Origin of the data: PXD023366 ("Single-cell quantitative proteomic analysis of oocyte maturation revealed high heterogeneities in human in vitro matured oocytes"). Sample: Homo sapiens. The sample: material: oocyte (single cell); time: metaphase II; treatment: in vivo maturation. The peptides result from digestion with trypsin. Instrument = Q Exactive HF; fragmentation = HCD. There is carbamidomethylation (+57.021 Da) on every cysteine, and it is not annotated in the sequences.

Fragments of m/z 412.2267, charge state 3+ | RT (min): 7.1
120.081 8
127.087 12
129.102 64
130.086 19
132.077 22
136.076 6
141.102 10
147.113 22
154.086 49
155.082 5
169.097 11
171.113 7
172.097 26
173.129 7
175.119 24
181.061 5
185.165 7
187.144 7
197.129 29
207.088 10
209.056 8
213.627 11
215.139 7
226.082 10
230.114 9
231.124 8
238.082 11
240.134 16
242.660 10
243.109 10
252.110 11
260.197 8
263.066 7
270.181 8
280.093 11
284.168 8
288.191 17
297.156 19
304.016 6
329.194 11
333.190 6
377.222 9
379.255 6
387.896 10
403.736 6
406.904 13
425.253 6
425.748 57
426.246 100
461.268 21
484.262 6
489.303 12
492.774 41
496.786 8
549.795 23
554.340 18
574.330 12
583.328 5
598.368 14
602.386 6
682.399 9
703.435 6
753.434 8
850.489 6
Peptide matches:
  NQAAPAQKPPGR (0.99)
PTMs: none | Chemical formula: C52H87N19O16 | Calculated monoisotopic mass: 1233.6578 Da | Mass error: +0.4 ppm | Intensity explained: 36% | Bond coverage: 9 of 11 | Order not shown by the fragments: N1-Q2, P10-G11
Annotation:
175.119	y1
213.627	y4^2
226.082	b2-17
240.134	internal-AAP
243.109	b2
297.156	internal-PAQ
329.194	y3
333.190	y6-17^2
377.222	y7^2
425.253	internal-PAQK
425.748	y8^2
426.246	y4
461.268	y9^2
496.786	y10^2
554.340	y5
682.399	y6
753.434	y7
850.489	y8